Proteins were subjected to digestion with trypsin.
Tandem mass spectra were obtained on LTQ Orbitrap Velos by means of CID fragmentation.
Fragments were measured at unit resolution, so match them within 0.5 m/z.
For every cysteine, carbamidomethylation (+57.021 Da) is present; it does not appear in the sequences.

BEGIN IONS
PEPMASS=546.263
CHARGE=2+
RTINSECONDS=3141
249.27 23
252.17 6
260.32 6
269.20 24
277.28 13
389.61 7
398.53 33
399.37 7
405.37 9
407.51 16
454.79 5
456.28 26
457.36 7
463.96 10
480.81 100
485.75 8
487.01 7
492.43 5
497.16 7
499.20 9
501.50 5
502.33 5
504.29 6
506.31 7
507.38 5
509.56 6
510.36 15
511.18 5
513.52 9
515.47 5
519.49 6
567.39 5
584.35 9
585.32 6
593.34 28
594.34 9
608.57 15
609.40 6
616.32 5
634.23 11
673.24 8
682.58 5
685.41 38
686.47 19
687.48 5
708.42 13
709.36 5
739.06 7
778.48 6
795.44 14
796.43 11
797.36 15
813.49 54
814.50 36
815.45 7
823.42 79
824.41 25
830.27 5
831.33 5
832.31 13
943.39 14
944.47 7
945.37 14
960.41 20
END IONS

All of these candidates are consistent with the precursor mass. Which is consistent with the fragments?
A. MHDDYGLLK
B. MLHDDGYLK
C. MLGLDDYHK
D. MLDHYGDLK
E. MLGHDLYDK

It's A: MHDDYGLLK.

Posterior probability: 99%
Fragment annotation: y2 (260.32) | b2 (269.20) | y8 2+ (480.81) | b4 (499.20) | y5 (593.34) | y5 iso1 (594.34) | a5 (634.23) | y6 (708.42) | y6 iso1 (709.36) | y7 (823.42) | y7 iso1 (824.41) | b7 (832.31) | y8-NH3 (943.39) | y8-NH3 iso1 (944.47) | b8 (945.37) | y8 (960.41)